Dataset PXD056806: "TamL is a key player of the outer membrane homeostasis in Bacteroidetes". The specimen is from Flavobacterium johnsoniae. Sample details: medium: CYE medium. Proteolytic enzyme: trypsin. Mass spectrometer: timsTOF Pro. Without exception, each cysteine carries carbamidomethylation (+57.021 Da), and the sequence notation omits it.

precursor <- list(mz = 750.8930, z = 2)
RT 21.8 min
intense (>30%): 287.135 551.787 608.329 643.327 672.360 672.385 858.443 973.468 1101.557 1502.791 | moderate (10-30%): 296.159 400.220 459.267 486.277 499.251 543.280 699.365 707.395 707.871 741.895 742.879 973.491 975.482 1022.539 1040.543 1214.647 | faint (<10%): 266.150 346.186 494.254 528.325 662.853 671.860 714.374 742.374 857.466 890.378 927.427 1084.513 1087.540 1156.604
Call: SAQIKDGENVIGNR
P(correct): 0.99
Share of listed intensity explained: 41%
Backbone bonds with an ion: 8 of 13
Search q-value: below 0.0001
Species: Flavobacterium johnsoniae
Measured neutral mass: 1499.771 Da
Residues whose order the peaks leave open: S1-A2, G7-E8, N9-V10, G12-R14
Fragment ions: y3 = 346.186, y4 = 459.267, y6 = 672.385, y8 = 858.443, y9 = 973.468, y10 = 1101.557, y11 = 1214.647, y12++ = 671.860, b3 = 287.135, b4 = 400.220, y12-H2O++ = 662.853, precursor-H2O++ = 741.895, precursor-NH3++ = 742.374, precursor-NH3++ isotope = 742.879